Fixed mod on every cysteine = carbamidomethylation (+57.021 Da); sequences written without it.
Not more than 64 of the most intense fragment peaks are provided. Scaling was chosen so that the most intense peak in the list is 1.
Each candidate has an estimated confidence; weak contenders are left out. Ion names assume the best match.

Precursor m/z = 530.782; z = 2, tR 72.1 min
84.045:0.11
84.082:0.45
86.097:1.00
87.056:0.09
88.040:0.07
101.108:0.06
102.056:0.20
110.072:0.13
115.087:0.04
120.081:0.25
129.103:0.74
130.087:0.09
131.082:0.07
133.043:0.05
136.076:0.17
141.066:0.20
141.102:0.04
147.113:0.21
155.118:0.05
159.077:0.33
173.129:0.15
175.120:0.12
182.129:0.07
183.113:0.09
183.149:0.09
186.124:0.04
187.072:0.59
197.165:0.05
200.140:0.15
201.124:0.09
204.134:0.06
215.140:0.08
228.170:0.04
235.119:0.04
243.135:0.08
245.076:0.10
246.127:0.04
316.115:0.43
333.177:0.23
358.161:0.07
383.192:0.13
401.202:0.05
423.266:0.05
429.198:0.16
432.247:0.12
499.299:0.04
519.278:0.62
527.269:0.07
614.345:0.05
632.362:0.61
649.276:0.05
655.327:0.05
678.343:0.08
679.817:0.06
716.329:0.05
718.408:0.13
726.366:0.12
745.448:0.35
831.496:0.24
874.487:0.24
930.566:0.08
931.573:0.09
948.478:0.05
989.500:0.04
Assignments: 147.11 is y(1) +K, 333.18 is y(3) +GE, 432.25 is y(4) +V, 519.28 is y(5) +S, 632.36 is y(6) +I, 745.45 is y(7) +L, 874.49 is y(8) +E, 187.07 is b(2) +AD, 316.12 is b(3) +E, 429.20 is b(4) +L, 129.10 is y(1)-H2O, 130.09 is y(1)-NH3, 614.35 is y(6)-H2O, 159.08 is a(2), 401.20 is a(4), 173.13 is internal-IS-CO, 183.11 is internal-IS-H2O, 201.12 is internal-IS, 215.14 is internal-EL-CO, 243.14 is internal-EL, 245.08 is internal-DE, 358.16 is internal-DEL, 84.05 is immonium E-H2O, 84.08 is immonium K-NH3, 86.10 is immonium L/I, 88.04 is immonium D, 101.11 is immonium K, 102.06 is immonium E
Peptide matches: {"ADELISVGEK": 0.98}
Formula: C45H77N11O18
Matched intensity: 70%
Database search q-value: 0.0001
Protein match: Eukaryotic translation initiation factor 3 subunit A (RPG1, P38249)
Residues: 15-24
Protein's organism: Saccharomyces cerevisiae
Stretches of unproven order: A1-D2, G8-E9

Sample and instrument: The material is from Saccharomyces cerevisiae. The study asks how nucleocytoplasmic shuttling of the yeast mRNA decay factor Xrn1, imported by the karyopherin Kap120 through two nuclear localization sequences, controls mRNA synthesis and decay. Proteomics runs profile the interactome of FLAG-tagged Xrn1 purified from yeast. Recorded for this sample: treatment: anti-FLAG pull-down (bait Xrn1-FLAG); extract: SDS-PAGE in-gel tryptic digest. The peptides come from proteins digested with trypsin. Which instrument and fragmentation? Q Exactive and HCD.